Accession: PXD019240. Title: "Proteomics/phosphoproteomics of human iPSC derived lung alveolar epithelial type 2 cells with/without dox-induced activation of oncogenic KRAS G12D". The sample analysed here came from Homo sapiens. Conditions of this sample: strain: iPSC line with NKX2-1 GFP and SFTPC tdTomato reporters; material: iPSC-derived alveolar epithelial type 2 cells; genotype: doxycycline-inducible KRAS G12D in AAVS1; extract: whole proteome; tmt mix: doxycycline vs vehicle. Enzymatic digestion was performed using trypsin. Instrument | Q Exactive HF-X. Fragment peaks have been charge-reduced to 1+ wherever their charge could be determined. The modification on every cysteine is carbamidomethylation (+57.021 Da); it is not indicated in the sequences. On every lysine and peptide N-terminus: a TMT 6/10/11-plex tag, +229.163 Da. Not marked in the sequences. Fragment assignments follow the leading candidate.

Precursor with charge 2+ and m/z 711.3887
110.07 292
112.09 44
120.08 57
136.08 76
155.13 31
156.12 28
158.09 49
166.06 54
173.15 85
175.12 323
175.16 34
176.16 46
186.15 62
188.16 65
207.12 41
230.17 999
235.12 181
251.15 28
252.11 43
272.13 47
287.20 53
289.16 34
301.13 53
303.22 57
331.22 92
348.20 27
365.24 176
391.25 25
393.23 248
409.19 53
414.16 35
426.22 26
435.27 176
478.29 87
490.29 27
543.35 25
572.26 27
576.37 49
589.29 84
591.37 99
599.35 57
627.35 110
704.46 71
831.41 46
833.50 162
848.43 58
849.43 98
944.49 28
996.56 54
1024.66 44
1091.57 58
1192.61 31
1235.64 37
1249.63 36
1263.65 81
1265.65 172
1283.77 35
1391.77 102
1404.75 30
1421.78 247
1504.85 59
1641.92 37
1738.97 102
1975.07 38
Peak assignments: 175.12 -> y1 +R, 289.16 -> y2 +N, 426.22 -> y3 +H, 589.29 -> y4 +Y, 831.41 -> y6 +LE, 944.49 -> y7 +L, 1091.57 -> y8 +F, 331.22 -> b1 +T, 478.29 -> b2 +F, 591.37 -> b3 +L, 704.46 -> b4 +L, 833.50 -> b5 +E, 996.56 -> b6 +Y, 158.09 -> y1-NH3, 272.13 -> y2-NH3, 409.19 -> y3-NH3, 572.26 -> y4-NH3, 303.22 -> a1, 1421.78 -> p, 110.07 -> imm H, 112.09 -> imm R-NH3, 120.08 -> imm F, 136.08 -> imm Y, 230.17 -> intact tag
Potential peptides:
1. TFLLEYHNR | firm, 99%
PTMs: only the fixed ones | Chemical formula: C63[13C]4H101N16[15N]O17 | Calculated monoisotopic mass: 1420.7666 Da | Precursor mass error: -2.6 ppm | Backbone bonds with an ion: 8 of 8 | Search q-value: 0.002 | Protein match: Sorting nexin-6 (SNX6, Q9UNH7) | Precursor neutral mass: 1420.763 Da